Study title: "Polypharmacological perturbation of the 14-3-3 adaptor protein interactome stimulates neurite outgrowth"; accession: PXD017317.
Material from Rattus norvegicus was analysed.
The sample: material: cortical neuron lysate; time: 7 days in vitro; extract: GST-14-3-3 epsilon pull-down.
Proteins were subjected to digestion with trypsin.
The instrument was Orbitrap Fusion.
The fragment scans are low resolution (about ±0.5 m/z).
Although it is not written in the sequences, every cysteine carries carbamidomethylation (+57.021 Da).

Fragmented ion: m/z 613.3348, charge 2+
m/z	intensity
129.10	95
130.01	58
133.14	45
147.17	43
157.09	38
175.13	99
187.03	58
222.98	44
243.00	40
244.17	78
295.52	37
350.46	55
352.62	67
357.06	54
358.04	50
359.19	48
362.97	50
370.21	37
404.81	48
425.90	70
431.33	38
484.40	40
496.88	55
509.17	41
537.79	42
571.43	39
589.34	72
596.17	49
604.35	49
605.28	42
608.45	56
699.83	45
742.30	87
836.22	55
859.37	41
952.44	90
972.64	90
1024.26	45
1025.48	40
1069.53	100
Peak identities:
175.13 y1
484.40 y4
350.46 y6(2+)
972.64 y9
1069.53 y10
742.30 b7
952.44 b9
157.09 y1-H2O
129.10 a1
604.35 parent-H2O(2+)
Best match: RPSEGSQPLVR
Est. probability: 99%
Mods: none | Chemical formula: C51H88N18O17 | Calculated monoisotopic mass: 1224.6575 Da | Precursor mass error: -2.0 ppm | Matched intensity: 33% | Measured neutral mass: 1224.655 Da | Order taken from the database: S3-G5, S6-Q7, P8-L9